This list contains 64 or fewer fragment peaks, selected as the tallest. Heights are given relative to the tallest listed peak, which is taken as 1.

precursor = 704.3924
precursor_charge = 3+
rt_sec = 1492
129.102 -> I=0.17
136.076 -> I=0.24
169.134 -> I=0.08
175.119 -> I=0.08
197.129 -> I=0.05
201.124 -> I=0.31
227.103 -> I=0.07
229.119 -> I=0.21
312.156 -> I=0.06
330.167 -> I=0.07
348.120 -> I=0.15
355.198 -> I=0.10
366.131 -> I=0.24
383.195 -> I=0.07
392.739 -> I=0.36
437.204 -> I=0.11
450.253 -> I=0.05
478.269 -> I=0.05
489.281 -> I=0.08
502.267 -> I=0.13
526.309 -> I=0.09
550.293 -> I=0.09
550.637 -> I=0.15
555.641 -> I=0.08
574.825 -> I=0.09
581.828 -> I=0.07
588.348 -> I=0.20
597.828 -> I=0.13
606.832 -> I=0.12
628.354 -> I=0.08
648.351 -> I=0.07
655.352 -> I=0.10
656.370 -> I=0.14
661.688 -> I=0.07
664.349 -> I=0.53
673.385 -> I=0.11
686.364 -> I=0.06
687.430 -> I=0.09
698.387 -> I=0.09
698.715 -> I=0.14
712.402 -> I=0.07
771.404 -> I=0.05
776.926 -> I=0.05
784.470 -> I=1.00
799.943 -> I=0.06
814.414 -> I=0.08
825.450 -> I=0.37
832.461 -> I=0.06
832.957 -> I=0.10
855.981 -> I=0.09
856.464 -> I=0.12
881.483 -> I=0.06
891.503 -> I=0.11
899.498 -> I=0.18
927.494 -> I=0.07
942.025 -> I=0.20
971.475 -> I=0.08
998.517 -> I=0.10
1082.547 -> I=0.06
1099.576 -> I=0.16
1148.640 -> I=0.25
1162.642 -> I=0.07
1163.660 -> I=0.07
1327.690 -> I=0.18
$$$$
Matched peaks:
489.281	y(4)
588.348	y(5)
784.470	y(7)
392.739	y(7)++
899.498	y(8)
450.253	y(8)++
628.354	y(11)++
855.981	y(15)++
891.503	y(16)++
942.025	y(17)++
229.119	b(2)
330.167	b(3)
856.464	b(8)
971.475	b(9)
1099.576	b(10)
550.293	b(10)++
606.832	b(11)++
1327.690	b(12)
664.349	b(12)++
129.102	y(1)-H2O
881.483	y(8)-H2O
312.156	b(3)-H2O
383.195	b(4)-H2O
1082.547	b(10)-NH3
597.828	b(11)-H2O++
201.124	a(2)
698.387	parent-H2O+++
698.715	parent-NH3+++
169.134	internal PV-CO
197.129	internal PV
Interpretation: DLTALARDDKLDPVVGREK
Estimated confidence: 99%
Mods: none
Theoretical neutral mass: 2110.1382 Da
Error: +8.1 ppm
Share of listed intensity explained: 58%
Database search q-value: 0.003
Source protein: ATP-dependent Clp protease ATP-binding subunit ClpC (SAMN02745219_02750, A0A1M6JZ95)
Location: 174-192
Order not shown by the fragments: D1-L2, L5-D8, P13-V14, G16-K19
Likely co-fragmented peptide: YSDVPEKFPGIAHFHTIR (3+, m/z 705.36): y(1) 175.119, b(3) 366.131, y(4) 526.309, y(5) 673.385, y(10) 1148.640

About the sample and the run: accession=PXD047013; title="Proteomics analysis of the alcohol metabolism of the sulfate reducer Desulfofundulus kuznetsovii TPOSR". Sample from Desulfofundulus sp. TPOSR. The sample: strain: TPOSR (DSM 110707); genome: GCF_011393055.1; material: cells; treatment: lactate (20 mM) as electron donor; time: mid-exponential phase. Proteolytic enzyme: trypsin. Precursors were fragmented using HCD; instrument: Orbitrap Exploris 480.